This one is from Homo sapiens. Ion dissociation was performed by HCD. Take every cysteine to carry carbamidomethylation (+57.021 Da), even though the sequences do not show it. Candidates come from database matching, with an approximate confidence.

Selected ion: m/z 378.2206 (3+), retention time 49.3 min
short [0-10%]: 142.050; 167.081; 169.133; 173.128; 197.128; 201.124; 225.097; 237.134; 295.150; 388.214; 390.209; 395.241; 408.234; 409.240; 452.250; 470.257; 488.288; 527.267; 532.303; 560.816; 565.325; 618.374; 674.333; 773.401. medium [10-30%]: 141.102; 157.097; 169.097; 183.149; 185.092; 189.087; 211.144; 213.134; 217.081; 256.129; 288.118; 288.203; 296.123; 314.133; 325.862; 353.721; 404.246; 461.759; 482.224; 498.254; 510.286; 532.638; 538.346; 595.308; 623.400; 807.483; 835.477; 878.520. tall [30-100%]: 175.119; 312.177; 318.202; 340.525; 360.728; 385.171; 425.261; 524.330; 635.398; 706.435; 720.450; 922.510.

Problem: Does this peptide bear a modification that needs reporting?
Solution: No, none.

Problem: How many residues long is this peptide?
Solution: Its length is 10 residues.

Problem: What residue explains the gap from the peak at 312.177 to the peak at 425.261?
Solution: The gap equals 113.084 and corresponds to leucine or isoleucine (L/I), which has a residue mass of 113.084.

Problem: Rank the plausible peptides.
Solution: IPSEAPLLHR (prob. 0.99)

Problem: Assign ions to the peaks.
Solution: 141.102 internal AP-CO, 157.097 internal PS-CO, 167.081 internal PS-H2O, 169.097 internal AP, 175.119 y1+, 183.149 a2+, 185.092 internal PS, 189.087 internal SE-CO, 211.144 b2+, 213.134 y3++, 217.081 internal SE, 288.118 internal SEA, 295.150 y2-NH3+, 296.123 internal PSE-H2O, 312.177 y2+, 314.133 internal PSE, 318.202 y5++, 340.525 y9+++, 353.721 y6++, 385.171 internal PSEA, 408.234 y3-NH3+, 409.240 y7-H2O++, 425.261 y3+, 461.759 y8++, 470.257 a5+, 482.224 internal PSEAP, 498.254 b5+, 510.286 y9++, 538.346 y4+, 595.308 b6+, 618.374 y5-NH3+, 635.398 y5+, 706.435 y6+, 835.477 y7+, 922.510 y8+